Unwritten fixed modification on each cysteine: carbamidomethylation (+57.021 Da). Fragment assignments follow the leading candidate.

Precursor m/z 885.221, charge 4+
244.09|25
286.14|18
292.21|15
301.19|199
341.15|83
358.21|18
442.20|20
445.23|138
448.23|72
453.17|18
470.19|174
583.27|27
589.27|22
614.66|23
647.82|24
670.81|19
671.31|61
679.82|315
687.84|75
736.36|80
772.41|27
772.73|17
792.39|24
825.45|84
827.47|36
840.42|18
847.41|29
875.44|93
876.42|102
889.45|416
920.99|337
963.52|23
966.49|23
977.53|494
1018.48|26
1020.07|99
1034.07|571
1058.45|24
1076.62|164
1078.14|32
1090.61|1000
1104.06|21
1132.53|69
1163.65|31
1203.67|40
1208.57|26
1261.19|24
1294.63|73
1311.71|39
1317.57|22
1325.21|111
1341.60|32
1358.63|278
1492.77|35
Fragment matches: 301.19 = y(3) +PGK, 448.23 = y(4) +M[+15.9949], 792.39 = y(8), 889.45 = y(9) +P, 445.23 = y(9)++, 1018.48 = y(10) +E, 1132.53 = y(11) +N, 1358.63 = y(13) +PE, 679.82 = y(13)++, 736.36 = y(14)++ +L, 920.99 = b(18)++, 977.53 = b(19)++ +L, 1034.07 = b(20)++ +I, 1090.61 = b(21)++ +L, 1203.67 = b(23)++ +PE, 1325.21 = b(25)++ +NE, 825.45 = y(9)-CH4SO, 1294.63 = y(13)-CH4SO, 1341.60 = y(13)-NH3, 647.82 = y(13)-CH4SO++, 670.81 = y(13)-H2O++, 671.31 = y(13)-NH3++, 244.09 = int EN, 341.15 = int PEN, 470.19 = int PENE, 589.27 = int PGSSIM[+15.9949]
First choice: IANDIRFLGSGPRSGLGELILPENEPGSSIM[+15.9949]PGK - 90%
Elemental formula: C154H253N43O50S; Calculated mass: 3536.8297 Da; Explained intensity: 81%; Cleavages seen: 10 of 33; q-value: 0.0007; From protein: Fumarate hydratase, mitochondrial (Fh, P97807); Protein positions: 335-368; Species: Mus musculus

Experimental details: The biological source of the sample is Mus musculus. The sample: material: primary hepatocytes; genotype: liver-specific Cluh knockout. The protein sample was treated with trypsin for digestion. Measured on Q Exactive (HCD).